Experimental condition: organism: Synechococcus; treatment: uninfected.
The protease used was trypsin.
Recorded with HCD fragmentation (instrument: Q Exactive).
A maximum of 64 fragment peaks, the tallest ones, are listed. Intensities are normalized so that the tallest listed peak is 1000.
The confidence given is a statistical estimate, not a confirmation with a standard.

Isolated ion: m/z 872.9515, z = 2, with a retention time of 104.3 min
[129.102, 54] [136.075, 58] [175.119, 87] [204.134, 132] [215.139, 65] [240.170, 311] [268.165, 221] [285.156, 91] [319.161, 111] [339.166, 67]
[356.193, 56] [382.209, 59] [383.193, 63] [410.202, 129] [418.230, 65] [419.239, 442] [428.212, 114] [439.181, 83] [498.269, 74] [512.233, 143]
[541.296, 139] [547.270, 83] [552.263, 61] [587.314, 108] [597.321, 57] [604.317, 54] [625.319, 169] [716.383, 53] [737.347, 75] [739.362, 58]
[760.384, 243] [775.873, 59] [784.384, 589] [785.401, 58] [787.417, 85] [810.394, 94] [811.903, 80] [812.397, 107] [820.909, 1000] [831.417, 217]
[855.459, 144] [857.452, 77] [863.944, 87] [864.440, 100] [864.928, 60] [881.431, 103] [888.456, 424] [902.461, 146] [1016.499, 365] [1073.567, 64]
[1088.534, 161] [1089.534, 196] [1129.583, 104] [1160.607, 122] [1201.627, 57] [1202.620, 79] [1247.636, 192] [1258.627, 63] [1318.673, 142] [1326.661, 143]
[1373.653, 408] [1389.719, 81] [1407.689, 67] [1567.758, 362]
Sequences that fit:
  VGQAAASSK[+57.0215]PGSIDPFR (prob. 90%)
Chemical formula: C75H121N23O25; Theoretical neutral mass: 1743.8904 Da; Error: -1.1 ppm; Explained intensity: 26%; Backbone bonds with an ion: 9 of 16; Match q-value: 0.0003; Observed mass: 1743.888 Da
Ion assignments:
[129.102, 54][a2] [136.075, 58][none] [175.119, 87][y1] [204.134, 132][none] [215.139, 65][none] [240.170, 311][none] [268.165, 221][none] [285.156, 91][b3] [319.161, 111][none] [339.166, 67][b4-NH3]
[356.193, 56][b4] [382.209, 59][none] [383.193, 63][none] [410.202, 129][b5-NH3] [418.230, 65][none] [419.239, 442][y3] [428.212, 114][none] [439.181, 83][none] [498.269, 74][b6] [512.233, 143][none]
[541.296, 139][none] [547.270, 83][none] [552.263, 61][none] [587.314, 108][none] [597.321, 57][b13-H2O^2] [604.317, 54][none] [625.319, 169][none] [716.383, 53][none] [737.347, 75][none] [739.362, 58][none]
[760.384, 243][none] [775.873, 59][none] [784.384, 589][none] [785.401, 58][none] [787.417, 85][none] [810.394, 94][none] [811.903, 80][none] [812.397, 107][none] [820.909, 1000][none] [831.417, 217][none]
[855.459, 144][none] [857.452, 77][b9] [863.944, 87][parent-H2O^2] [864.440, 100][parent-NH3^2] [864.928, 60][none] [881.431, 103][none] [888.456, 424][y8] [902.461, 146][none] [1016.499, 365][none] [1073.567, 64][y9]
[1088.534, 161][none] [1089.534, 196][none] [1129.583, 104][none] [1160.607, 122][y10] [1201.627, 57][none] [1202.620, 79][none] [1247.636, 192][y11] [1258.627, 63][none] [1318.673, 142][y12] [1326.661, 143][b14]
[1373.653, 408][none] [1389.719, 81][y13] [1407.689, 67][none] [1567.758, 362][none]